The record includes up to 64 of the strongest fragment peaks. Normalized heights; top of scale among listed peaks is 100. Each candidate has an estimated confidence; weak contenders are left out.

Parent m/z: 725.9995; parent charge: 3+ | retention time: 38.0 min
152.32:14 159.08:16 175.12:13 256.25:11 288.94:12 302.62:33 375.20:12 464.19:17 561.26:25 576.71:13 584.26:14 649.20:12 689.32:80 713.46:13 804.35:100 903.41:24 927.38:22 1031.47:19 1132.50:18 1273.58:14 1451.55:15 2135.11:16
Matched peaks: 175.12 y1 | 375.20 y3 | 561.26 y5 | 689.32 y7 | 804.35 y8 | 903.41 y9 | 1031.47 y11 | 1132.50 y12 | 1273.58 b12 | 927.38 b8-H2O | 464.19 b8-H2O²⁺ | 159.08 int TG
Call: TPDHETYTVTGAVDGAADEAR (90%)
PTMs: none
Precursor error: +2.3 ppm
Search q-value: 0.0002
Protein match: Eisosome protein 1 (ASPBRDRAFT_45014, A0A1L9UGF9)
Position in protein: 516-536
Taxon: Aspergillus brasiliensis
Observed mass: 2174.977 Da

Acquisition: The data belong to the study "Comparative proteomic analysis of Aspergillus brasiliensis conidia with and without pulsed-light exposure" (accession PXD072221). Taxon: Aspergillus brasiliensis CBS 101740. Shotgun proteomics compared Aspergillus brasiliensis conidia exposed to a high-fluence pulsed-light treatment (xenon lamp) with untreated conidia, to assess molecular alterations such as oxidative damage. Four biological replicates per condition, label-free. Sample details: strain: CBS 101740; material: conidia; treatment: pulsed light; dose: 1.24 J/cm2. For digestion, trypsin was used. Mass spectrometer: Q Exactive HF.